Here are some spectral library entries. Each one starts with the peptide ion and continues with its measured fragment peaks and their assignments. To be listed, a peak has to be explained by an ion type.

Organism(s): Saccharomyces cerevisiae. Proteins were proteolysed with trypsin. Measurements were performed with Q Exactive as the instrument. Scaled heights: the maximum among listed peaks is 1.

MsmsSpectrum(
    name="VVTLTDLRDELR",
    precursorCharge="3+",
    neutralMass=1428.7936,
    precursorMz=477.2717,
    msms=[(171.1486,0.938,"a2"),(175.1186,0.241,"y1"),(187.1434,0.283,"int TL-CO"),(197.1286,0.023,"int TL-H2O"),(199.1435,0.294,"b2"),(215.1385,0.081,"int TL"),(288.2021,0.468,"y2"),(401.2319,0.406,"y6^2+"),(417.2455,0.158,"y3"),(458.7441,0.030,"y7^2+"),(509.2667,0.105,"y8^2+"),(514.2555,0.026,"y4-H2O"),(532.2731,0.038,"y4"),(565.8101,0.162,"y9^2+"),(607.3268,0.033,"y10-H2O^2+"),(616.3336,1.000,"y10^2+"),(656.8634,0.031,"y11-H2O^2+"),(665.8696,0.140,"y11^2+"),(899.4550,0.042,"y7-NH3"),(1000.4933,0.099,"y8-NH3")]
)
Probability correct: 99%